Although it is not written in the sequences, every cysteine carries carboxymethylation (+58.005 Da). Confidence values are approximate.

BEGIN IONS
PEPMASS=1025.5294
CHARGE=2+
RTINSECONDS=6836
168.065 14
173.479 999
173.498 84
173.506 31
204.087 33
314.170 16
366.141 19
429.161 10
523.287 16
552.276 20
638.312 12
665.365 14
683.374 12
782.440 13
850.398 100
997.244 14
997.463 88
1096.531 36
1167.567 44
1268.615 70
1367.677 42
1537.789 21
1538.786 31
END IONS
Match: EALAQGLVTAVFPDDTFQK
Match confidence: 99%
PTMs: none | Molecular formula: C93H144N22O30 | Mass error: +1.2 ppm | Bond coverage: 10 of 18 | Neutral mass: 2049.044 Da | Order not shown by the fragments: E1-L3, A4-Q5, G6-L7, P13-D14, T16-K19
Peaks accounted for:
m/z 523.29: y4
m/z 638.31: y5
m/z 850.40: y7
m/z 997.46: y8
m/z 1096.53: y9
m/z 1167.57: y10
m/z 1268.62: y11
m/z 1367.68: y12
m/z 1537.79: y14
m/z 314.17: b3
m/z 683.37: b7
m/z 782.44: b8
m/z 552.28: b6-H2O
m/z 665.37: b7-H2O
m/z 429.16: int PDDT
m/z 1538.79: y14 13C

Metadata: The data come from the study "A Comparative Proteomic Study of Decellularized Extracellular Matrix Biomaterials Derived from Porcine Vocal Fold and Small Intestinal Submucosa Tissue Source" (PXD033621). Derived from Sus scrofa. The study compares the proteomes of decellularized extracellular matrix (dECM) biomaterials from two porcine tissue sources. Native vocal fold tissue, vocal fold dECM, and a commercial small intestinal submucosa dECM were each analysed in six runs. The sample: material: vocal fold; treatment: native (not decellularized). Proteolysis: trypsin. The experiment used Orbitrap Fusion as its mass spectrometer.